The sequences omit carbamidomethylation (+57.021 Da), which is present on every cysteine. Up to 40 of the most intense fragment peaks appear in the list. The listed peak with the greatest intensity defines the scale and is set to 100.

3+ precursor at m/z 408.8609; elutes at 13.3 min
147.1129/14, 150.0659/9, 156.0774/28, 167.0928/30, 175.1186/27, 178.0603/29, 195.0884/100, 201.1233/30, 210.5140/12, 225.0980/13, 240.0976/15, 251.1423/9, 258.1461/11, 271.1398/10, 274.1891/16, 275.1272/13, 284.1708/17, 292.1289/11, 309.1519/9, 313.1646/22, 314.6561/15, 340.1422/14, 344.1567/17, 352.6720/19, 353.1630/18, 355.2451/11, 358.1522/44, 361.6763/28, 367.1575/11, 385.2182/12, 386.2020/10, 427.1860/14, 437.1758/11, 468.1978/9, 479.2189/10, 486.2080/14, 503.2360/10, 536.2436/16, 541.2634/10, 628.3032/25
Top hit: GHYQNVVEVR, carrying an aluminium ion in place of three protons (+23.958 Da) at an undetermined site
Confidence in the match: highly likely, 90%
Close rivals: n/a
Protein match: Semenogelin-1 (SEMG1, P04279)
Observed mass: 1223.561 Da
What each peak is: 167.09: a2+, 175.12: y1+, 195.09: b2+, 274.19: y2+, 292.13: int YQ, 313.16: y5++, 340.14: b3-H2O+, 358.15: b3+, 361.68: y6-NH3++, 427.19: y3+, 468.20: b4-H2O+, 486.21: b4+

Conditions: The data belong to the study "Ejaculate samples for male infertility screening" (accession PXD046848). Taxon: Homo sapiens. Sample details: material: whole ejaculate; clinical group: healthy normozoospermic fertile. enzyme=trypsin. Tandem mass spectra were obtained on Q Exactive HF.